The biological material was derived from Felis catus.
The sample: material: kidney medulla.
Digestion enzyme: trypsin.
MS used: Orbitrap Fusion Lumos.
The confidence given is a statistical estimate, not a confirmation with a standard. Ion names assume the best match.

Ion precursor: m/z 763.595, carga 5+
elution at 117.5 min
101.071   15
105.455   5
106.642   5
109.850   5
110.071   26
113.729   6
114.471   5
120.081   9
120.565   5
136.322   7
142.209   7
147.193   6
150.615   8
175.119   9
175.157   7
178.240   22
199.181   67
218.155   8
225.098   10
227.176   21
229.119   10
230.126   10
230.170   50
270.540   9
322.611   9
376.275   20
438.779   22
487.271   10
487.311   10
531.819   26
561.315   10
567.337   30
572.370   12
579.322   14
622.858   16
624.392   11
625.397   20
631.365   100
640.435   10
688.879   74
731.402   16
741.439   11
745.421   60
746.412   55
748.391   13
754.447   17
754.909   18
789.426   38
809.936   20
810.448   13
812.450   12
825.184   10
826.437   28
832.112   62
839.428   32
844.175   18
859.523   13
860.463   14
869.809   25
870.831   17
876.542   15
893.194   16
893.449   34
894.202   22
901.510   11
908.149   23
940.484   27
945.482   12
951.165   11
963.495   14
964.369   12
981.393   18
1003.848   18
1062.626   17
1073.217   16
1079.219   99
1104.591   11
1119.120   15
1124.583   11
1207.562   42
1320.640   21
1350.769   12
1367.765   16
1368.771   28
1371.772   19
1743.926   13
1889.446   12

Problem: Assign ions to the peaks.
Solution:
  631.365 y9^2
  1079.219 y24^3
  688.879 y10^2
  199.181 a2
  832.112 y17^3
  745.421 y11^2
  746.412 y15^3
  230.170 cleaved tag
  1207.562 b11
  789.426 y16^3
  567.337 y8^2
  940.484 y14^2
  110.071 Imm-H
  531.819 y7^2
  869.809 y18^3
  908.149 y19^3
  438.779 y6^2
  1320.640 b12
  227.176 b2
  809.936 y12^2
  1003.848 y22^3
  1062.626 y7
  622.858 y9-NH3^2
  1119.120 y15^2
  101.071 Imm-Q
  876.542 y6
  963.495 b9
  860.463 y13^2
  579.322 b5
  748.391 internal EK(+229.16)C(+57.02)T
  859.523 y6-NH3
  945.482 b9-H2O
  572.370 y3-NH3
  951.165 y20^3
  487.311 internal EK(+229.16)
  561.315 b5-H2O
  229.119 internal DL
  225.098 internal SH
  175.119 y1

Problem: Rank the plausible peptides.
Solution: LIQSHPESAEDLQEK(+229.16)C(+57.02)TELDQAWSSLGK(+229.16)R (99%)

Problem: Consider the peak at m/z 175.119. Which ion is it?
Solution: Peak m/z 175.119 -> y1: the last residue (R), charge 1+.